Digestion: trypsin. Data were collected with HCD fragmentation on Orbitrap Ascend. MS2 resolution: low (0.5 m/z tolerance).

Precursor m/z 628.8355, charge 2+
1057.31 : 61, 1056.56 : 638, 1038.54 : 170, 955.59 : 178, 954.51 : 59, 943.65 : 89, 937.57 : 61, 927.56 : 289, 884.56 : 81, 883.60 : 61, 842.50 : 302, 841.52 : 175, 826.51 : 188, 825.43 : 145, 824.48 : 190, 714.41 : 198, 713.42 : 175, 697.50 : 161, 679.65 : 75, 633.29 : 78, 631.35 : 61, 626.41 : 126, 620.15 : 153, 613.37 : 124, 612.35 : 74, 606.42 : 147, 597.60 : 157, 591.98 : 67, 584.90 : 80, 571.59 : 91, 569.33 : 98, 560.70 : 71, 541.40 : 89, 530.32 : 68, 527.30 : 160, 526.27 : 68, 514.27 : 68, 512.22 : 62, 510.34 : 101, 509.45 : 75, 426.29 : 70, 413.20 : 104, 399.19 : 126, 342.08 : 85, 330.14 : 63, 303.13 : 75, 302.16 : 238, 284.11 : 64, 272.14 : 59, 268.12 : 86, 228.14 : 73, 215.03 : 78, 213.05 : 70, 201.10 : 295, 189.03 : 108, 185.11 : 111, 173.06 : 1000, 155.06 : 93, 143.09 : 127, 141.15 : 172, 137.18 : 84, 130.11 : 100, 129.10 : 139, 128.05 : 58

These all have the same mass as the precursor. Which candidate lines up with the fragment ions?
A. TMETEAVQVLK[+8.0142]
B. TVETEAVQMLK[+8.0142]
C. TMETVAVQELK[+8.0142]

TVETEAVQMLK[+8.0142], labeled B.

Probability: 99%
Identified fragments:
- 137.18: y1-H2O
- 155.06: y1
- 173.06: a2
- 201.10: b2
- 268.12: y2
- 302.16: a3
- 330.14: b3
- 399.19: y3
- 413.20: b4-H2O
- 509.45: y4-H2O
- 510.34: y4-NH3
- 527.30: y4
- 613.37: b6-H2O
- 626.41: y5
- 631.35: b6
- 697.50: y6
- 826.51: y7
- 927.56: y8
- 1038.54: y9-H2O
- 1056.56: y9